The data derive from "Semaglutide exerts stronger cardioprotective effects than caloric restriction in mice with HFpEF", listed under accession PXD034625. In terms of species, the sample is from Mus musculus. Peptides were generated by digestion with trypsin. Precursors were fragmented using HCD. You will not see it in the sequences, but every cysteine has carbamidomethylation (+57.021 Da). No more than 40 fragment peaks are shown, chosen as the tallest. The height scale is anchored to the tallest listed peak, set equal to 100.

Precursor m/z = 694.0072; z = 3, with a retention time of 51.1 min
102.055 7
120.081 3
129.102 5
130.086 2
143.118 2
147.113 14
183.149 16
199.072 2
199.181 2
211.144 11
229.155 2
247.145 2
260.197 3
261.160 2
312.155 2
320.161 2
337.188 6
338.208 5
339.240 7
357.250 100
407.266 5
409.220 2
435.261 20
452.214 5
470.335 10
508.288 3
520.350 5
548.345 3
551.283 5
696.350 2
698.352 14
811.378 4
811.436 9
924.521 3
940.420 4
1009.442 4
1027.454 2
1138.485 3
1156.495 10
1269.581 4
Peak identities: y5 at 698.35, y1 at 147.11, b11 at 1156.50, y6 at 811.44, immonium E at 102.06, y2 at 337.19, y1-H2O at 129.10, y3 at 452.21, y4 at 551.28, b10-H2O at 1009.44, b9 at 940.42, b8 at 811.38, b12 at 1269.58, immonium F at 120.08, b11-H2O at 1138.49, b5 at 508.29, y7 at 924.52, a2 at 143.12, b4 at 409.22, b10 at 1027.45, y2-NH3 at 320.16, y1-NH3 at 130.09, b7 at 696.35
Interpretation: AVTHVGMDESEIIFVDW(kyn)K - 0.90
PTMs: oxidation to kynurenine on W17
Formula: C93H142N22O30S
Explained intensity: 37%
Cleavages seen: 13 of 17